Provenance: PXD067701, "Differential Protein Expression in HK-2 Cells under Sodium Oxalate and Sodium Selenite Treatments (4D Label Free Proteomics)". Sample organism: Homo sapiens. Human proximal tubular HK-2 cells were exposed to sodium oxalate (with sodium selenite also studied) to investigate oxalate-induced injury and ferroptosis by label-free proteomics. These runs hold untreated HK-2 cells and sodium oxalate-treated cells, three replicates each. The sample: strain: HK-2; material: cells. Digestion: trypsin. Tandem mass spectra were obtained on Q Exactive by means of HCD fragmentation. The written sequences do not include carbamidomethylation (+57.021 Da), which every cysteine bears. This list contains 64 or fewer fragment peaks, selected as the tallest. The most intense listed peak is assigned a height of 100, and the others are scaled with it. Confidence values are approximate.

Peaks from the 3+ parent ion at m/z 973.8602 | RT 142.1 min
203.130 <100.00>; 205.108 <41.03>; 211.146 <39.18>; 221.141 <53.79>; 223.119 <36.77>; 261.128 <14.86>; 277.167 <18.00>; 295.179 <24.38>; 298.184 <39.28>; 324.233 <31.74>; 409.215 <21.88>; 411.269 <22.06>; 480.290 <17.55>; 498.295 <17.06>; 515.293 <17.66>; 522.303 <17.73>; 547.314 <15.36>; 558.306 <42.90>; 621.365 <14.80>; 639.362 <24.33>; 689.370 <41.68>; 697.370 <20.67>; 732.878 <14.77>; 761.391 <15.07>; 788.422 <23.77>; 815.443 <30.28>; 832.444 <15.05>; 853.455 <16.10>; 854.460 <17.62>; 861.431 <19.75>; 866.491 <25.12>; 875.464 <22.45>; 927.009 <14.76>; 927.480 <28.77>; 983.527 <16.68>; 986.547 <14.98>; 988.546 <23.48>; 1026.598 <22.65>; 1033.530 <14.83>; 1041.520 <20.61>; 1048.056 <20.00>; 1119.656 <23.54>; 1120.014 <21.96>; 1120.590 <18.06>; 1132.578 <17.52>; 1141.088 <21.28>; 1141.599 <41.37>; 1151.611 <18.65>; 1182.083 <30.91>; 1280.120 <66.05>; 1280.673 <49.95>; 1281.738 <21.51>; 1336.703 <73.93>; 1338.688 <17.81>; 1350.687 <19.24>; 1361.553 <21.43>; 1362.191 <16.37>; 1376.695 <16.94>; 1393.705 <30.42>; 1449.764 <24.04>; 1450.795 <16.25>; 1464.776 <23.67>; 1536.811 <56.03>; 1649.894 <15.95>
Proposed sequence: VSEPLLWELFLQAGPVVNTHMPK(carb)DR [0.35] or anything else [0.65]
Precursor neutral mass: 2918.559 Da
Ion assignments:
* 1336.703 = y(11)
* 558.306 = y(4)
* 1141.599 = y(19)++ 13C
* 1393.705 = y(12)
* 639.362 = b(6)
* 1464.776 = y(13)
* 1141.088 = y(19)++
* 697.370 = y(12)++
* 1048.056 = y(18)++
* 1132.578 = y(19)-NH3++
* 1376.695 = y(12)-NH3
* 983.527 = y(17)++
* 853.455 = y(15)++
* 621.365 = b(6)-H2O
* 732.878 = y(13)++